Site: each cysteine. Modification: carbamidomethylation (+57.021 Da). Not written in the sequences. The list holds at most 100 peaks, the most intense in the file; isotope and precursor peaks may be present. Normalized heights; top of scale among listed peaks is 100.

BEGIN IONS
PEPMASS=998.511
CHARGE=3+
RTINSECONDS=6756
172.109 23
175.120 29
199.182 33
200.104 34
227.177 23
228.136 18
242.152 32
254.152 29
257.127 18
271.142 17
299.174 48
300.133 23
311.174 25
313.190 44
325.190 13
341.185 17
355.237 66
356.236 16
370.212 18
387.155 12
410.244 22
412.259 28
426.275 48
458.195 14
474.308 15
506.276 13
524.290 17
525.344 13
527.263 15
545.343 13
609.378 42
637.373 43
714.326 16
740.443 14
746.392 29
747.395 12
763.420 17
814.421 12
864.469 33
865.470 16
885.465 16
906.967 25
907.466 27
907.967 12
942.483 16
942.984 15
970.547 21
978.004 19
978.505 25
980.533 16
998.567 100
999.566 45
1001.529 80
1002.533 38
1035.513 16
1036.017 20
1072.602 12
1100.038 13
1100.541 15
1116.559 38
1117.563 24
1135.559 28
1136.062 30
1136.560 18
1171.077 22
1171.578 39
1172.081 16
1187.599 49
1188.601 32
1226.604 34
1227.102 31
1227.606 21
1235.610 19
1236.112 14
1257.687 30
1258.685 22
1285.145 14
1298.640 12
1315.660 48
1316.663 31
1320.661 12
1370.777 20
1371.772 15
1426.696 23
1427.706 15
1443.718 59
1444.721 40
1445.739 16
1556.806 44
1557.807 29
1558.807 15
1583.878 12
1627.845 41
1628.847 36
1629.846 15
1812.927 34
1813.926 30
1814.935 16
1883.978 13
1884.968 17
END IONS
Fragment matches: y1+ +R 175.120, y4+ +TVV 474.308, y5+ +A 545.343, y6+ +W[Dioxidation] 763.420, y7+ +T 864.469, y8+ +H 1001.529, y9+ +D 1116.559, y10+ +A 1187.599, y11+ +Q 1315.660, y12+ +Q 1443.718, y13+ +L 1556.806, y14+ +A 1627.845, y14++ 814.421, y16+ +GQ 1812.927, y16++ 906.967, y17+ +A 1883.978, y17++ 942.483, y18++ +A 978.004, y19++ +D 1035.513, y20++ +E 1100.038, y21++ +A 1135.559, y22++ +A 1171.077, b2+ +IL 227.177, b3+ +Q 355.237, b4+ +A 426.275, b5+ +V 525.344, y3-NH3+ 356.236, y6-NH3+ 746.392, y11-NH3+ 1298.640, y12-NH3+ 1426.696, y23-NH3++ 1226.604, a2+ 199.182, QA-CO internal 172.109, QA internal 200.104, VQ internal 228.136, LQ internal 242.152, QQ internal 257.127, QAA internal 271.142, QAV internal 299.174, LQA internal 313.190, LQQ internal 370.212, AAED internal 387.155, LQAV internal 412.259, y6-NH3+ isotope 747.395, y7+ isotope 865.470, y16++ isotope 907.466, y16++ 2nd isotope 907.967, y17++ isotope 942.984, y18++ isotope 978.505, y8+ isotope 1002.533, y19++ isotope 1036.017, y20++ isotope 1100.541, y9+ isotope 1117.563, y21++ isotope 1136.062, y21++ 2nd isotope 1136.560, y22++ isotope 1171.578, y22++ 2nd isotope 1172.081, y10+ isotope 1188.601, y23-NH3++ isotope 1227.102, y23-NH3++ 2nd isotope 1227.606, y11+ isotope 1316.663, y12-NH3+ isotope 1427.706, y12+ isotope 1444.721, y13+ isotope 1557.807, y13+ 2nd isotope 1558.807, y14+ isotope 1628.847, y14+ 2nd isotope 1629.846, y16+ isotope 1813.926, y16+ 2nd isotope 1814.935, y17+ isotope 1884.968
Shortlist:
* ILQAVQAAEDAAGQALQQADHTW[Dioxidation]ATVVR (0.90)
Mods: dioxidation on W23
Chemical formula: C128H205N39O44
Theoretical neutral mass: 2992.5003 Da
Share of listed intensity explained: 73%
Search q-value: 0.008
Stretches of unproven order: G13-Q14, T25-V27

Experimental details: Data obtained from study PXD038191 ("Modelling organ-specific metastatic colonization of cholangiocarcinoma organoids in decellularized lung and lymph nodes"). Organism: Homo sapiens. The proteins underwent trypsin digestion. The instrument was Orbitrap Fusion Lumos, and the fragmentation method was HCD.